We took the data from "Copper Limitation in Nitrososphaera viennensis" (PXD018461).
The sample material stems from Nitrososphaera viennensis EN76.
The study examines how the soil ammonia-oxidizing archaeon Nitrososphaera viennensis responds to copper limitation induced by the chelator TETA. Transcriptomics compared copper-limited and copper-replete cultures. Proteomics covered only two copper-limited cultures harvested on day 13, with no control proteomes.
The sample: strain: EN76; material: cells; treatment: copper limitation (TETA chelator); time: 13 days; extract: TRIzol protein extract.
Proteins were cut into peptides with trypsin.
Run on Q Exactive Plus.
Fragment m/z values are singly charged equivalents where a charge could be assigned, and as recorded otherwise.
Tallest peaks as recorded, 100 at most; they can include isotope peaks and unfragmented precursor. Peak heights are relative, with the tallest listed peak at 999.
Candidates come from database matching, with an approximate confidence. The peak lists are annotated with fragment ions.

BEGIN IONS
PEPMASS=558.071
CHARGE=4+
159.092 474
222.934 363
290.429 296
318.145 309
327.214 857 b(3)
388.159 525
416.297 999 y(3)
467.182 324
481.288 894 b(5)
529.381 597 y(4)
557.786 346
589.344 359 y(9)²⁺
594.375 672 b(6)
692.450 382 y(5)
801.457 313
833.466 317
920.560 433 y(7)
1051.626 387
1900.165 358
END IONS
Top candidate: VARPGIEESIEKDIYILRK - 90%
Mods: none | Chemical formula: C100H169N27O30 | Share of listed intensity explained: 56% | Bonds covered: 8 of 18 | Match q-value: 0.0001 | Protein: ABC-1 domain-containing protein (NVIE_027970, A0A060HKN0) | Protein's organism: Nitrososphaera viennensis | Measured neutral mass: 2228.255 Da